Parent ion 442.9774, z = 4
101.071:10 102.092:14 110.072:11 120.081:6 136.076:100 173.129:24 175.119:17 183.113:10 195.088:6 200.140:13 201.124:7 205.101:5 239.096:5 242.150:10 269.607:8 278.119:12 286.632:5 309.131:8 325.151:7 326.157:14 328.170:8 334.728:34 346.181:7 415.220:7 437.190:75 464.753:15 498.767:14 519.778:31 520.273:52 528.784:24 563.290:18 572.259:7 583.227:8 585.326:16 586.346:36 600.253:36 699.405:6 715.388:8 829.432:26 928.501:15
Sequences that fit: {"HGNQYIQVNEPWKR": "99%"}
Modified residues: none; Formula: C79H117N25O22; Calculated monoisotopic mass: 1767.8805 Da; Precursor error: -0.0 ppm; Share of listed intensity explained: 71%; Protein match: Methionine--tRNA ligase, cytoplasmic (MARS1, P56192); Location: 714-727; Species: Homo sapiens; Precursor neutral mass: 1767.880 Da; Stretches of unproven order: H1-G2, P11-K13
Matched peaks: 101.07 -> imm(Q) | 110.07 -> imm(H) | 136.08 -> imm(Y) | 175.12 -> y1 | 195.09 -> b2 | 242.15 -> int(IQ) | 309.13 -> b3 | 415.22 -> y6²⁺ | 437.19 -> b4 | 464.75 -> y7²⁺ | 519.78 -> y8-H2O²⁺ | 520.27 -> y8-NH3²⁺ | 528.78 -> y8²⁺ | 572.26 -> a5 | 583.23 -> b5-NH3 | 585.33 -> y9²⁺ | 586.35 -> y4 | 600.25 -> b5 | 715.39 -> y5 | 829.43 -> y6 | 928.50 -> y7

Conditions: Sampled organism(s): Homo sapiens. Experimental condition: extract: K-GG peptide immunoprecipitation; treatment: none. The protein sample was treated with trypsin for digestion. Ions fragmented via HCD.